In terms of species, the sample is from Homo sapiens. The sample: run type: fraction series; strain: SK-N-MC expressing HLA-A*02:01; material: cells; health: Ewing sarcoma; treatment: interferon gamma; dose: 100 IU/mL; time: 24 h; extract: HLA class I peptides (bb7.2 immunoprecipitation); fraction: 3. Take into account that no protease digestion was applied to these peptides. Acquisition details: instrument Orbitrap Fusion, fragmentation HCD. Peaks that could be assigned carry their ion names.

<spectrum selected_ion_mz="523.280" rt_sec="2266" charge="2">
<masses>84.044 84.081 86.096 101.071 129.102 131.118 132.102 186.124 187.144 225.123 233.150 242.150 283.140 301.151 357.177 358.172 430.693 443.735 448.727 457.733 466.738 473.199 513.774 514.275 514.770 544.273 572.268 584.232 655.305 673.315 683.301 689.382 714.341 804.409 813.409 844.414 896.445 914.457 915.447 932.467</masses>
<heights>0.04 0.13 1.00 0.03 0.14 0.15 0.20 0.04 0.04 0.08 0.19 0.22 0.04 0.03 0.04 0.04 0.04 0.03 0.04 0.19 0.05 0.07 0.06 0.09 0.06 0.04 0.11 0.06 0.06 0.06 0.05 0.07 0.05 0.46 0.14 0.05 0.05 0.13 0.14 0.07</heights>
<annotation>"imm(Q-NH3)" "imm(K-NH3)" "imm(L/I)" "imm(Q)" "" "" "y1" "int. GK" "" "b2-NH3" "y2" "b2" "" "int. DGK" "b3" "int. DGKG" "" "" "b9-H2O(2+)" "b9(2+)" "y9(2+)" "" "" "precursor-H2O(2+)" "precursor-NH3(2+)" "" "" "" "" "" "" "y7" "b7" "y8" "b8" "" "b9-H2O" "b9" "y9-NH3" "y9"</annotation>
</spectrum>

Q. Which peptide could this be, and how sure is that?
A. IQDGKGDVTI
Certainty: 99%

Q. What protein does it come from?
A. T-complex protein 1 subunit delta (CCT4, P50991), residues 61 to 70.